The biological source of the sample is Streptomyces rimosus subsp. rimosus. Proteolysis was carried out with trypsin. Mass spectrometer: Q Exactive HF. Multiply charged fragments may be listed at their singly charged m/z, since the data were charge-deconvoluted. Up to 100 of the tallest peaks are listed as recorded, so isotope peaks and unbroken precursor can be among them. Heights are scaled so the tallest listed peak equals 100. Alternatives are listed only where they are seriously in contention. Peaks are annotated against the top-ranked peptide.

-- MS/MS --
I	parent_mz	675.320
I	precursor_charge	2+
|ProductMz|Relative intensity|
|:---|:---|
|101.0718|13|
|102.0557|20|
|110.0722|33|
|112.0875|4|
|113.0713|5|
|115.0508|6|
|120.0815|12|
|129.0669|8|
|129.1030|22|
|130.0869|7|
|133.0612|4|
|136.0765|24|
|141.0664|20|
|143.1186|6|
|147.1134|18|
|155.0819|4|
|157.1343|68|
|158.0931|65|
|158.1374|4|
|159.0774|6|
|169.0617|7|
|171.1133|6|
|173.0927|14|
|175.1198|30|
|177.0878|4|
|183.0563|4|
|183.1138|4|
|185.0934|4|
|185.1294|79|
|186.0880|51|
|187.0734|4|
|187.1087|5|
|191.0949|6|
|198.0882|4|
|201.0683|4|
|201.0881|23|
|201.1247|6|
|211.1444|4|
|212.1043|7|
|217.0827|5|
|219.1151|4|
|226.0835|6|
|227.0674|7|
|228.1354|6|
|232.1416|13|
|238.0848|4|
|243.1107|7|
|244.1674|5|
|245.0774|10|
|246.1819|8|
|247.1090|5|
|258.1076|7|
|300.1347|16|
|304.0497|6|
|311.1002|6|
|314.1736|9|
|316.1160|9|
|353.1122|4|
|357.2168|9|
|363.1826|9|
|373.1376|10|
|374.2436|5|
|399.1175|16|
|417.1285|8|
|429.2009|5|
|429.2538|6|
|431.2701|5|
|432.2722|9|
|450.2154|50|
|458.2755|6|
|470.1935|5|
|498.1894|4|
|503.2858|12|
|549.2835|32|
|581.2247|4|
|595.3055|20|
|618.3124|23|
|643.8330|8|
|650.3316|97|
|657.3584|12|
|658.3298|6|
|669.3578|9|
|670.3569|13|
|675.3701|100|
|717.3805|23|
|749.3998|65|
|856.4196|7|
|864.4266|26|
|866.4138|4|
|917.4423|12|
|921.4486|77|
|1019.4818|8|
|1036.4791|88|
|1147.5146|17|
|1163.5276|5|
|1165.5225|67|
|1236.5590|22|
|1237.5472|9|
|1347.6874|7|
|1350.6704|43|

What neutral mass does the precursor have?
1348.625 Da, the result of (m/z minus 1.00728) times 2.

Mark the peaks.
102.06 imm(E), 112.09 imm(R-NH3), 157.13 a_2, 158.09 y_1-NH3, 158.14 a_2 13C, 173.09 int AE-CO, 175.12 y_1, 183.11 int VT-H2O, 185.13 b_2, 187.11 int VS, 201.09 int AE, 201.12 int VT, 217.08 int ED-CO, 227.07 int ED-H2O, 232.14 y_2, 245.08 int ED, 314.17 b_3, 316.12 int AED, 363.18 y_3, 373.14 int AEDG, 417.13 int EDGD, 429.20 b_4, 450.22 y_4, 549.28 y_5, 650.33 y_6, 749.40 y_7, 864.43 y_8, 921.45 y_9, 1036.48 y_10, 1147.51 y_11-H2O, 1165.52 y_11, 1236.56 y_12

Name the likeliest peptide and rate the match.
LAEDGDVTVSMGR, almost certain, 99%